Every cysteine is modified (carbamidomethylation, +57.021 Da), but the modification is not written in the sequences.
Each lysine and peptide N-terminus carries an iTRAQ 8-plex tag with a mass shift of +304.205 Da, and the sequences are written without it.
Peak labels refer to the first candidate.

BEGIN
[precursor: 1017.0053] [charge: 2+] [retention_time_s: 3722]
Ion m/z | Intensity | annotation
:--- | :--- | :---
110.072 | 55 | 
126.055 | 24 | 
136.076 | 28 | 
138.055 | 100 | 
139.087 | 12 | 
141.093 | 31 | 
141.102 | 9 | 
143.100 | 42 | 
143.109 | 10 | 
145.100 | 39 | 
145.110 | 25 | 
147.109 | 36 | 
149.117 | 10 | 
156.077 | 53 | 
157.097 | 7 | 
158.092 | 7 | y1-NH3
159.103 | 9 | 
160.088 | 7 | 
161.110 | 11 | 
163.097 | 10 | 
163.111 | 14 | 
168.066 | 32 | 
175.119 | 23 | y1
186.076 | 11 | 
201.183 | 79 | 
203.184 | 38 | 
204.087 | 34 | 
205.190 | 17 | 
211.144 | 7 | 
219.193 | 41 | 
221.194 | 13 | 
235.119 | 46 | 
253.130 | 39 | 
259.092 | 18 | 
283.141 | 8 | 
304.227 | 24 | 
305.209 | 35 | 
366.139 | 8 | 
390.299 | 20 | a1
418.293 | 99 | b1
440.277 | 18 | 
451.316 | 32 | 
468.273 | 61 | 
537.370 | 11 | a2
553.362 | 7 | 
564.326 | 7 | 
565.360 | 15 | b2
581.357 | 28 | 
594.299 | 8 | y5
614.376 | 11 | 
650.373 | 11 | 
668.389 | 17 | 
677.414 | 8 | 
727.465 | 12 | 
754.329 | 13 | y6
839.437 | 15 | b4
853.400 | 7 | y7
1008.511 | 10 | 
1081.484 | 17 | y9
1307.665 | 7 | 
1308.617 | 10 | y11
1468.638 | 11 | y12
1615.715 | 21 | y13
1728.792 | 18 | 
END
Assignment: LFCNINNVCNFASR
P(correct): 0.99
Explained intensity: 18%; Measured neutral mass: 2031.996 Da; Termini: one end was not made by the enzyme; Order not shown by the fragments: N10-S13

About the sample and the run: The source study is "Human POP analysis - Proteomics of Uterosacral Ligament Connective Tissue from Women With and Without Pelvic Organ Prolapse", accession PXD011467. The sample was obtained from Homo sapiens. Conditions of this sample: material: uterosacral ligament connective tissue. Enzyme: trypsin. Mass spectrometer used: Q Exactive.